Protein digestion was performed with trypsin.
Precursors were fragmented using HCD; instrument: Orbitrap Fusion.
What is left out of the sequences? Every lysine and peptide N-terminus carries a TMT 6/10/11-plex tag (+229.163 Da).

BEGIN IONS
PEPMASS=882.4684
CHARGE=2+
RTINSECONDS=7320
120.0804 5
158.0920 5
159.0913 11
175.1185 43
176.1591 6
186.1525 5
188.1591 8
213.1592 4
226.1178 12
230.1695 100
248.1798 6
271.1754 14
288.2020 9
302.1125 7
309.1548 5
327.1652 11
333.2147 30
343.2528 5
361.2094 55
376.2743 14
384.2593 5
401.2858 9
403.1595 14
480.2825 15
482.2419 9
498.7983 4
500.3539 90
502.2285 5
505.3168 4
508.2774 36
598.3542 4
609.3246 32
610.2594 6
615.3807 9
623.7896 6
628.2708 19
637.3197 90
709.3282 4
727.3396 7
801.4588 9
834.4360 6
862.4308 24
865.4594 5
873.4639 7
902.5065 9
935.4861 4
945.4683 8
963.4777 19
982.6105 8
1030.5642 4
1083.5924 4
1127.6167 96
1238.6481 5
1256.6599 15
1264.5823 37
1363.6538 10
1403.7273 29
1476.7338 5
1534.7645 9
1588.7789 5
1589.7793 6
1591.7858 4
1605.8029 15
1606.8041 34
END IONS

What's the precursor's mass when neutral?
1762.922 Da = 2 × (m/z − 1.00728).

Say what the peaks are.
mz,ion
175.1185,y1
288.2020,y2
401.2858,y3
500.3539,y4
615.3807,y5
801.4588,y6
902.5065,y7
1030.5642,y8
1127.6167,y9
1256.6599,y10
1403.7273,y11
361.2094,b1
508.2774,b2
637.3197,b3
862.4308,b5
963.4777,b6
1264.5823,b8
1363.6538,b9
1476.7338,b10
158.0920,y1-NH3
271.1754,y2-NH3
384.2593,y3-NH3
598.3542,y5-NH3
1238.6481,y10-H2O
945.4683,b6-H2O
333.2147,a1
480.2825,a2
609.3246,a3
834.4360,a5
935.4861,a6
873.4639,prec-H2O(2+)
213.1592,VI internal
226.1178,PQ internal
302.1125,WD internal
309.1548,PQT-H2O internal
327.1652,PQT internal
403.1595,TWD internal
502.2285,FEPQ internal
628.2708,PQTWD internal
727.3396,PQTWDV internal
120.0804,immonium F
159.0913,immonium W
230.1695,intact tag

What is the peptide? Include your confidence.
MFEPQTWDVIIR
Confidence: almost certain, 99%

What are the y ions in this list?
y1, y2, y3, y4, y5, y6, y7, y8, y9, y10 and y11.